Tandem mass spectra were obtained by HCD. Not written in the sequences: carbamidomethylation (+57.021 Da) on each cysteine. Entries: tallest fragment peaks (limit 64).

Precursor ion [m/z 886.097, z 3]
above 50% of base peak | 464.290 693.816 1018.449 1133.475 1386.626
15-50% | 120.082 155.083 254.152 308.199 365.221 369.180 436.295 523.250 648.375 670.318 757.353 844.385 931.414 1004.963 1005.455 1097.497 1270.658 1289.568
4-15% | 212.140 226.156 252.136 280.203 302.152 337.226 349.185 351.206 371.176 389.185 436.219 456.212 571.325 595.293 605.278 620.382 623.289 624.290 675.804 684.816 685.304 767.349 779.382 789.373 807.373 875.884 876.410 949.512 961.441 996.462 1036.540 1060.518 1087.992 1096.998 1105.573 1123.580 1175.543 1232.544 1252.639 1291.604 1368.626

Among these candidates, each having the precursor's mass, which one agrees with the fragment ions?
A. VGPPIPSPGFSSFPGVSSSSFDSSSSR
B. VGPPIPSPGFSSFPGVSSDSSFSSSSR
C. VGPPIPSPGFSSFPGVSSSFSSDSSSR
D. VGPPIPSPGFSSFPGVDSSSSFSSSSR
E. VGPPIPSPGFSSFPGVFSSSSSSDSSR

(D)
Counting the matched b and y ions gives 19 for A, 22 for B, 18 for C, 24 for D and 17 for E.

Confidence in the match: 99%
Identified fragments: y14^2+ at 693.816, b5 at 464.290, y14 at 1386.626, y11 at 1133.475, y10 at 1018.449, imm F at 120.082, y8 at 844.385, b13 at 1270.658, y9 at 931.414, y22^2+ 13C at 1097.497, internal-PGVD at 369.180, y7 at 757.353, y5 at 523.250, internal-PPI at 308.199, internal-GP at 155.083, y13 at 1289.568, y6 at 670.318, internal-GPPI at 365.221, a5 at 436.295, y20^2+ at 1004.963, b7 at 648.375, b3 at 254.152, y22^2+ at 1096.998, b12-18 at 1105.573, y15^2+ at 767.349, y14-17^2+ at 685.304, y14-18^2+ at 684.816, y4 at 436.219, b12 at 1123.580, internal-GPP at 252.136, y12 at 1232.544, a3 at 226.156, b13-18 at 1252.639, b10 at 949.512, y3 at 349.185, internal-SPGF at 389.185, b4 at 351.206, internal-PGF at 302.152, internal-PGVDS at 456.212, internal-PGFSSF at 623.289, y14-18 at 1368.626, a7 at 620.382, y22-18^2+ at 1087.992, b11 at 1036.540